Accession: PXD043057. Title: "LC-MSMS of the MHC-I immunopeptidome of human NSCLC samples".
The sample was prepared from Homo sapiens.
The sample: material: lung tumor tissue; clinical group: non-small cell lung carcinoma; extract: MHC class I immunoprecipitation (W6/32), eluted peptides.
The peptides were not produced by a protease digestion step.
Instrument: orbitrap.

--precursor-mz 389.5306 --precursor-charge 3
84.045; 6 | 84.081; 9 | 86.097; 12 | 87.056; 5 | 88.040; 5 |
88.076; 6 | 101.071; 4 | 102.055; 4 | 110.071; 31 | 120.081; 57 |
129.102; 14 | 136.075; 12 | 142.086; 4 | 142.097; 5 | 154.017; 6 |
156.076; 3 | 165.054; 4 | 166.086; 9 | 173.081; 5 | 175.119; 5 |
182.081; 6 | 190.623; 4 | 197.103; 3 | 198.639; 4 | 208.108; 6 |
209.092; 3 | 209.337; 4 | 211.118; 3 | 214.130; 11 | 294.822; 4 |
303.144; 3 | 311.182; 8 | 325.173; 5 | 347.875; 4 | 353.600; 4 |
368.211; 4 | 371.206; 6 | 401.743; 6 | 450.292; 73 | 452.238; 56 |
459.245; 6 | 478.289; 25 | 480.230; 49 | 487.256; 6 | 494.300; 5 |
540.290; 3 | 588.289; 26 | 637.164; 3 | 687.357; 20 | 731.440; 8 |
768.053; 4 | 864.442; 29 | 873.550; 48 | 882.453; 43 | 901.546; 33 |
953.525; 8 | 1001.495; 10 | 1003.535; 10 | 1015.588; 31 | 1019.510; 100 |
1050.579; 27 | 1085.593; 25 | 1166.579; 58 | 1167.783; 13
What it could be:
- GREHVERHF, 99%
Molecular formula: C50H75N19O14
Calculated mass: 1165.5741 Da
Precursor error: -3.5 ppm
Bonds covered: 6 of 8
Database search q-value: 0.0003
Identified fragments:
- y1, 166.086
- y2, 303.144
- y3, 459.245
- y4, 588.289
- y5, 687.357
- b2, 214.130
- b4, 480.230
- b7, 864.442
- b8, 1001.495
- b2-NH3, 197.103
- a4, 452.238
- precursor, 1166.579
- Imm-E-H2O, 84.045
- Imm-E, 102.055
- Imm-H, 110.071
- Imm-F, 120.081